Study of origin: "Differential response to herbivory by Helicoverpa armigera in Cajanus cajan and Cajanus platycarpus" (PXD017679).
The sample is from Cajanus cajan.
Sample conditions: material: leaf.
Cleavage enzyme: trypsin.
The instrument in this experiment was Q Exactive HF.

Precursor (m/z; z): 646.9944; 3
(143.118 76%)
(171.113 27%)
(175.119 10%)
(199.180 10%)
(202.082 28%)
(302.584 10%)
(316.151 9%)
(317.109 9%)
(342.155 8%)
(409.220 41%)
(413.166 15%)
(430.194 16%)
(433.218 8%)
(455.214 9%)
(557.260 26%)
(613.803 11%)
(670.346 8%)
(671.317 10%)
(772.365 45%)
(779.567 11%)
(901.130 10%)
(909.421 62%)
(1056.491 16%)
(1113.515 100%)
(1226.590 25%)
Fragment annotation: 143.12 = a2 | 171.11 = b2 | 175.12 = y1 | 202.08 = internal-NS | 316.15 = internal-SDL | 317.11 = internal-NSD | 342.16 = internal-GFH | 409.22 = y3 | 430.19 = internal-LNSD | 455.21 = y7^2 | 557.26 = y9^2 | 613.80 = y10^2 | 670.35 = y11^2 | 671.32 = y5 | 772.37 = y6 | 909.42 = y7 | 1056.49 = y8 | 1113.52 = y9 | 1226.59 = y10
Top candidate: GLLNSDLIGFHTFDYAR
Match probability: 99%
Mods: none | Precursor error: -1.1 ppm | Share of listed intensity explained: 89% | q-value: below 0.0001 | Neutral mass: 1937.961 Da